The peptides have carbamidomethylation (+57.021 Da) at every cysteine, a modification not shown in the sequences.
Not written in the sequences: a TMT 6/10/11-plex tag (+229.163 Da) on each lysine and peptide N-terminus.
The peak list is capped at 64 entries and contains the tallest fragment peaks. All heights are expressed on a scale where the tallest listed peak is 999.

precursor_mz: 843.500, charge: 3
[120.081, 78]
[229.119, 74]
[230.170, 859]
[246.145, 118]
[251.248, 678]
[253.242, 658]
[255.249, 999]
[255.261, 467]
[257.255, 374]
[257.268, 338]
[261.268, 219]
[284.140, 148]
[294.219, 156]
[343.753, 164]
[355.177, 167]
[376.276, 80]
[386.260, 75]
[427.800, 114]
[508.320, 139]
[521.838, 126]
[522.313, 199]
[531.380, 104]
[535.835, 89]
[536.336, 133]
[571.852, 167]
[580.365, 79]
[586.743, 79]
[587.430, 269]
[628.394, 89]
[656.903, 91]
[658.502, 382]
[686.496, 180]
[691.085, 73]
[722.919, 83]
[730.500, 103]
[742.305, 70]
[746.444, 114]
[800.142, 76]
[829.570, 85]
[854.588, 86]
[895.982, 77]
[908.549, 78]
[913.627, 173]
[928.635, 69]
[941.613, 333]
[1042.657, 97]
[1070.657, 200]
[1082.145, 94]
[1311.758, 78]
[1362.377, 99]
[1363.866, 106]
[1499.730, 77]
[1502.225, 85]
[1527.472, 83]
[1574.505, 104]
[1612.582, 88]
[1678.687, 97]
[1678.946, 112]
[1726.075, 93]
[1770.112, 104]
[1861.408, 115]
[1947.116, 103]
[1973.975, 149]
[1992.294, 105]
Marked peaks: {"imm F": 120.081, "y2-NH3": 229.119, "whole tag": 230.170, "y2": 246.145, "b1^2+": 294.219, "b2^2+": 343.753, "internal PWA": 355.177, "b4^2+": 427.800, "b6^2+": 535.835, "b1": 587.430, "a2": 658.502, "b2": 686.496, "internal PGSFK": 746.444, "b4": 854.588, "b11^2+": 908.549, "a5": 913.627, "b5": 941.613, "b6": 1070.657, "b9": 1311.758}
Possible peptides:
1. KVPASEPGSFKPWALNI - 99%
Modified residues: only the fixed ones; Monoisotopic mass: 2527.4771 Da; Share of listed intensity explained: 33%; Backbone bonds with an ion: 8 of 16; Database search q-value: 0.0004; Residues the ladder does not order: P3-A4, P7-S9, F10-K11, P12-L15, N16-I17

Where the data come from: Sample organism: Cyprinodon variegatus. Sample conditions: run type: fraction series; material: liver; sex: male; TMT mix: 5 ethinyl estradiol 100 ng/L pools and 5 solvent control (DMSO) pools; time: 7 days exposure. Cleaved with trypsin. Analysis was carried out on LTQ Orbitrap Elite.